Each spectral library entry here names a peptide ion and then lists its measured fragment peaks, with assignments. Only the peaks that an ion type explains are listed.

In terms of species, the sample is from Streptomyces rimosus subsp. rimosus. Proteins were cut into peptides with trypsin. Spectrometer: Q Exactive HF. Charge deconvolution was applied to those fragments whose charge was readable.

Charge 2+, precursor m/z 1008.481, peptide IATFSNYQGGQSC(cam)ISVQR
```text
* 157.133 ... 4 a2
* 175.119 ... 16 y1
* 185.129 ... 11 b2
* 221.129 ... 6 TF-CO internal
* 249.123 ... 5 TF internal
* 268.167 ... 12 b3-H2O
* 286.177 ... 12 b3
* 303.178 ... 18 y2
* 336.154 ... 3 TFS internal
* 349.154 ... 3 FSN internal
* 402.248 ... 9 y3
* 415.235 ... 4 b4-H2O
* 489.280 ... 36 y4
* 602.367 ... 6 y5
* 617.299 ... 3 b6-NH3
* 762.396 ... 12 y6
* 797.389 ... 4 b7
* 849.427 ... 25 y7
* 977.487 ... 9 y8
* 1034.511 ... 22 y9
* 1074.502 ... 5 y10-NH3
* 1091.529 ... 100 y10
* 1201.586 ... 4 y11-H2O
* 1202.561 ... 15 y11-NH3
* 1219.589 ... 61 y11
* 1382.651 ... 39 y12
* 1479.676 ... 4 y13-NH3
* 1496.700 ... 28 y13
* 1583.728 ... 41 y14
* 1730.806 ... 4 y15
* 1831.846 ... 3 y16
```
Conf.: 99%

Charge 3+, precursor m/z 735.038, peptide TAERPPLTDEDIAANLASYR
```text
* 157.134 ... 7 IA-CO internal
* 173.093 ... 9 b2
* 175.120 ... 24 y1
* 185.129 ... 6 IA internal
* 201.124 ... 23 DI-CO internal
* 229.119 ... 11 DI internal
* 245.077 ... 6 DE internal
* 425.215 ... 13 y3
* 458.238 ... 14 b4
* 496.252 ... 24 y4
* 609.341 ... 11 y5
* 705.358 ... 10 b13++
* 723.382 ... 27 y6
* 765.429 ... 17 b7
* 777.391 ... 6 y7-NH3
* 794.418 ... 48 y7
* 848.430 ... 7 y8-NH3
* 865.457 ... 78 y8
* 978.547 ... 6 y9
* 981.502 ... 20 b9
* 1093.566 ... 9 y10
* 1110.544 ... 7 b10
* 1207.560 ... 9 b11-H2O
* 1225.573 ... 100 b11
* 1338.656 ... 7 b12
* 1745.880 ... 8 y16
```
Conf.: 99%

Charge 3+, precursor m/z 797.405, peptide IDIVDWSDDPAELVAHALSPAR
```text
* 169.097 ... 4 PA internal
* 175.119 ... 7 y1
* 185.165 ... 7 IV-CO internal
* 201.124 ... 12 a2
* 213.087 ... 4 DP internal
* 213.160 ... 4 IV internal
* 229.119 ... 31 b2
* 274.119 ... 9 WS internal
* 298.140 ... 9 PAE internal
* 302.114 ... 10 DW internal
* 314.207 ... 5 a3
* 318.093 ... 3 SDD internal
* 328.187 ... 10 DIV internal
* 342.204 ... 43 b3
* 389.146 ... 3 DWS internal
* 401.182 ... 2 VDW internal
* 411.223 ... 9 PAEL internal
* 413.167 ... 3 DPAE internal
* 413.278 ... 3 a4
* 430.242 ... 15 y4
* 441.272 ... 3 b4
* 443.215 ... 7 DIVD internal
* 504.174 ... 5 DWSD internal
* 510.292 ... 4 PAELV internal
* 543.326 ... 11 y5
* 556.299 ... 4 b5
* 614.364 ... 23 y6
* 751.422 ... 33 y7
* 822.459 ... 50 y8
* 921.528 ... 32 y9
* 1034.617 ... 28 y10
* 1163.656 ... 19 y11
* 1234.694 ... 10 y12
* 1313.740 ... 4 y13-H2O
* 1331.745 ... 100 y13
* 1446.773 ... 21 y14
* 1561.799 ... 18 y15
* 1630.813 ... 3 y16-H2O
* 1648.831 ... 42 y16
* 1817.886 ... 3 y17-NH3
* 1834.909 ... 21 y17
* 1931.927 ... 3 y18-H2O
* 1949.939 ... 27 y18
* 2049.009 ... 10 y19
```
Conf.: 99%

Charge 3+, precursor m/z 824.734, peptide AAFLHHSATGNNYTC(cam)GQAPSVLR
```text
* 175.120 ... 21 y1
* 262.086 ... 4 TC(cam) internal
* 286.182 ... 3 y5++
* 288.205 ... 8 y2
* 290.150 ... 13 b3
* 346.117 ... 7 C(cam)GQ internal
* 474.306 ... 4 y4
* 494.262 ... 6 y9++
* 512.301 ... 8 a5
* 540.295 ... 14 b5
* 571.358 ... 78 y5
* 642.395 ... 53 y6
* 677.355 ... 13 b6
* 734.349 ... 8 b14-H2O++
* 764.386 ... 10 b7
* 770.456 ... 17 y7
* 810.452 ... 9 y8-NH3
* 817.412 ... 8 b8-H2O
* 827.474 ... 73 y8
* 835.423 ... 10 b8
* 918.462 ... 7 b9-H2O
* 936.466 ... 9 b9
* 970.485 ... 6 y9-NH3
* 987.506 ... 100 y9
* 1071.535 ... 8 y10-NH3
* 1088.553 ... 98 y10
* 1107.531 ... 37 b11
* 1193.583 ... 12 a12
* 1204.560 ... 22 b12-NH3
* 1221.577 ... 78 b12
* 1251.624 ... 10 y11
* 1356.649 ... 14 a13
* 1367.617 ... 6 b13-NH3
* 1384.646 ... 33 b13
* 1467.683 ... 10 b14-H2O
* 1468.679 ... 14 b14-NH3
```
Conf.: 99%